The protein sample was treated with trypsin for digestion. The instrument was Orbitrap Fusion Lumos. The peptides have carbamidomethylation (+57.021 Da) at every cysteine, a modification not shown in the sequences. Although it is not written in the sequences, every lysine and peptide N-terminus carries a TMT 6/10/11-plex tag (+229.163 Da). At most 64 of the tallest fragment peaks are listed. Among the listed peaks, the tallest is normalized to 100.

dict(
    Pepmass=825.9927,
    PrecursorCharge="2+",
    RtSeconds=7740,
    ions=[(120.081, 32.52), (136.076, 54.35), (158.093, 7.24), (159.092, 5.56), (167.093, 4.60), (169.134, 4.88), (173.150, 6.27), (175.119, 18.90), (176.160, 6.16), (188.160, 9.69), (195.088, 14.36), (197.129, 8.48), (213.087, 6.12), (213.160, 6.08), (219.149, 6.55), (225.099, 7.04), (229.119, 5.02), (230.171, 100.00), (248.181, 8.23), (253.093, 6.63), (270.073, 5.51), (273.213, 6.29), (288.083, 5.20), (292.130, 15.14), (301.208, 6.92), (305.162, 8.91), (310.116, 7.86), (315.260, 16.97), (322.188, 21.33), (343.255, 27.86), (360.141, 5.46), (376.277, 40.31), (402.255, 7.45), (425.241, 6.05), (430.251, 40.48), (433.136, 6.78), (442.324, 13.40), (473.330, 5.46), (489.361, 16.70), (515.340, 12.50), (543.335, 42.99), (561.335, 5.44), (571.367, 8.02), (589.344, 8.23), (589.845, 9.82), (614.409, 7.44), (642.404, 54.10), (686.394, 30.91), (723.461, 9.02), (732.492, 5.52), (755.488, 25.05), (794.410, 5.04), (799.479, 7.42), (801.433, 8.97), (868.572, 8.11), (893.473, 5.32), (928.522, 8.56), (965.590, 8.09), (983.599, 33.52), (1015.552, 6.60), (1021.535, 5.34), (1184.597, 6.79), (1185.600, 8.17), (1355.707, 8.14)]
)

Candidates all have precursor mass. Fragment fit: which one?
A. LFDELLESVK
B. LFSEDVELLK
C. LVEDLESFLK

LVEDLESFLK, candidate C.

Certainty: high, 99%
Identified fragments:
120.081  immonium F
230.171  intact tag
315.260  a1
343.255  b1
376.277  y1
442.324  b2
489.361  y2
571.367  b3
686.394  b4
723.461  y4
799.479  b5
928.522  b6
965.590  y6
1015.552  b7